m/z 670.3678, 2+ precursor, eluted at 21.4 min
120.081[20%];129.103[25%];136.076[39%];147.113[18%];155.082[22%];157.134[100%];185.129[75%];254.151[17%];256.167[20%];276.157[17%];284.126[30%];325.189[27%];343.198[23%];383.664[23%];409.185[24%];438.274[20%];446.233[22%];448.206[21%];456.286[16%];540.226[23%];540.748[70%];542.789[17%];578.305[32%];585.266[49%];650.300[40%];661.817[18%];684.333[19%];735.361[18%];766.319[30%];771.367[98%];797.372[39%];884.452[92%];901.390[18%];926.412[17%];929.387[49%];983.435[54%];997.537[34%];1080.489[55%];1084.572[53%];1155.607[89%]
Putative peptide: AIASLISVHGDEK
Est. probability: 99%
PTMs: none | Chemical formula: C58H98N16O20 | Calculated mass: 1338.7143 Da | Error: +5.0 ppm | Intensity explained: 57% | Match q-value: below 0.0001 | From protein: Proline--tRNA ligase (proS, Q6LZD3)
Ion assignments: {"147.11": "y1", "276.16": "y2", "448.21": "y4", "585.27": "y5", "684.33": "y6", "771.37": "y7", "884.45": "y8", "997.54": "y9", "1084.57": "y10", "542.79": "y10(2+)", "1155.61": "y11", "578.31": "y11(2+)", "185.13": "b2", "256.17": "b3", "343.20": "b4", "456.29": "b5", "129.10": "y1-H2O", "325.19": "b4-H2O", "438.27": "b5-H2O", "157.13": "a2"}
Likely co-fragmented peptide: AEAHMEPYPGEFSTDEAK (3+), giving b4 409.19, b5 540.23, y6 650.30, b7 766.32, y7 797.37, y8 926.41, b8 929.39, y9 983.44, y10 1080.49

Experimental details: The study's record names Nitratidesulfovibrio vulgaris str. Hildenborough and Methanococcus maripaludis S2. Sample details: material: whole cells; medium: CCMA medium, anaerobic, 37 °C; time: stationary phase. Enzymatic digestion was performed using trypsin. MS instrument: Orbitrap Exploris 480 | fragmentation: HCD.